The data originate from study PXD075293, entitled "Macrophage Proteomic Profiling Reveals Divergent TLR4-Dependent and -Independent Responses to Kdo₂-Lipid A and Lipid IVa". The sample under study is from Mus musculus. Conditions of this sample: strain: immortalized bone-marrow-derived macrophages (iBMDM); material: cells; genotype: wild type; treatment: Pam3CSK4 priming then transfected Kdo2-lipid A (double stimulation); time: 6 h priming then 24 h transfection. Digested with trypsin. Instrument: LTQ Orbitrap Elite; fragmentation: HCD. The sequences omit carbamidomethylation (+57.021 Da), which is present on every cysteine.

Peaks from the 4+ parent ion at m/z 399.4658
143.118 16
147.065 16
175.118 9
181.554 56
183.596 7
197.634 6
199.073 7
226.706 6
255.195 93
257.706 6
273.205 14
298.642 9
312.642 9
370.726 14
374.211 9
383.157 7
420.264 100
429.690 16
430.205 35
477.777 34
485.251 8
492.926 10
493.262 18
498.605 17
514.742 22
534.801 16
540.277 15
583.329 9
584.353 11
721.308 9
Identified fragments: y1 +R at 175.118; y3 +QA at 374.211; y5 +PI at 584.353; y6 2+ +R at 370.726; y7 2+ +V at 420.264; y8 2+ +D at 477.777; y9 2+ +N at 534.801; y10 2+ +P at 583.329; y13 3+ +GRD at 498.605; b4 at 430.205; b6-NH3 2+ at 312.642
Sequence: TGRDPNDVRPIQAR
P(correct): 99%
Also possible: n/a
Formula: C65H111N25O22
Calculated monoisotopic mass: 1593.8336 Da
Source protein: Pinin (Pnn, O35691)
Taxon: Mus musculus